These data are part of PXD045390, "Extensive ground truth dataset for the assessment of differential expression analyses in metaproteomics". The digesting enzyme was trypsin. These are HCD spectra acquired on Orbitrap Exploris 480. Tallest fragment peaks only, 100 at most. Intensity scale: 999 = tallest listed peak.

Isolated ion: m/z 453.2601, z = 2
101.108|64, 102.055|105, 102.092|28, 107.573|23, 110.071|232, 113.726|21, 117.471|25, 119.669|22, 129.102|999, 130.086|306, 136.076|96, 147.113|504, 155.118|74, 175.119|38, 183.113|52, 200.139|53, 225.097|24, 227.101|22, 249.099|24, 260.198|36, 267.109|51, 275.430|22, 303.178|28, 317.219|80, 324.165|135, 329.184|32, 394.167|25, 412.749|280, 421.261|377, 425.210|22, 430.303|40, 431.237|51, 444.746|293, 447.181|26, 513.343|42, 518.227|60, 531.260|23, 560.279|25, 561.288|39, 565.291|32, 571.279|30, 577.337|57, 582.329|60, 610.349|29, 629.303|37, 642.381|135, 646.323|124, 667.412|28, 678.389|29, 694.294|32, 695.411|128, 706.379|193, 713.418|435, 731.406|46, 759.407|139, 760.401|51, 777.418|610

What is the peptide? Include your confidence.
KAEM(ox)LGIK [0.99]

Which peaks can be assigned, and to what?
ion	m/z
a1	101.108
immonium E	102.055
y1-18	129.102
y1-17	130.086
y1	147.113
b2-17	183.113
b2	200.139
y2	260.198
y3	317.219
b3	329.184
p-64^2	421.261
y4	430.303
p-17^2	444.746
y5-64	513.343
y5	577.337
b6-17	629.303
y6-64	642.381
b6	646.323
b7-64	695.411
y6	706.379
y7-64	713.418
b7	759.407
y7	777.418

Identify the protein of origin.
Argininosuccinate synthase 2 (argG2, Q1MAN9, Rhizobium johnstonii), residues 54 to 61 (other genes whose proteins hold it: 1).